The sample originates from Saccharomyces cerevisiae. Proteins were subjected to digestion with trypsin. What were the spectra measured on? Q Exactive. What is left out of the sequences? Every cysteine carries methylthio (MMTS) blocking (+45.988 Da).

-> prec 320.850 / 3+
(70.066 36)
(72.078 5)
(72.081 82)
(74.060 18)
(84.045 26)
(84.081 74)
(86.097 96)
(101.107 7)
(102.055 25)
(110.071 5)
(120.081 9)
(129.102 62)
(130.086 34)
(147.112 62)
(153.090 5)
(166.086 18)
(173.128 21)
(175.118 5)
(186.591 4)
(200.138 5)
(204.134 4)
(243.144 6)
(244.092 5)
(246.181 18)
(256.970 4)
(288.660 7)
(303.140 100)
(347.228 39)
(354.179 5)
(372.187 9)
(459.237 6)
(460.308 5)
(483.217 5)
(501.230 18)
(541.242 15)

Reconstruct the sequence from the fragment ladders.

The 3+ precursor at m/z 320.850 corresponds to a neutral mass of 959.528 Da.

y series, reading in from the C-terminus, initial value water plus a proton (19.018):
y1 147.112: +128.094 = K
y2 246.181: +99.069 = V
y3 347.228: +101.047 = T
y4 460.308: +113.080 = L/I
Difference between MH+ and the last y ion: 500.23 = an unassigned stretch

b ions: N-terminus first, starting mass one proton (1.007):
b2 243.144: +242.137 = tentatively E + L/I, or K + N, order unknown
b3 372.187: +129.043 = E
b4 501.230: +129.043 = E

Combined: [242.137 Da]EELTVK. These steps give only the mass of each gap. Any L could be I.

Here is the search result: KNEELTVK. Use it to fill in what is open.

242.137: KN, 242.138 by calculation
Total: 959.529 Da calculated, 959.528 Da from the precursor.

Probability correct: 0.99
Peak labels:
- Imm-L/I, 86.097
- Imm-V, 72.081
- Imm-K-NH3, 84.081
- y1, 147.112
- y1-H2O, 129.102
- y3, 347.228
- y1-NH3, 130.086
- Imm-E-H2O, 84.045
- Imm-E, 102.055
- y2, 246.181
- b4, 501.230
- y1^2, 74.060
- b3, 372.187
- a1, 101.107
- b2, 243.144
- y4, 460.308
- b4-H2O, 483.217
- b3-H2O, 354.179
- NE internal, 244.092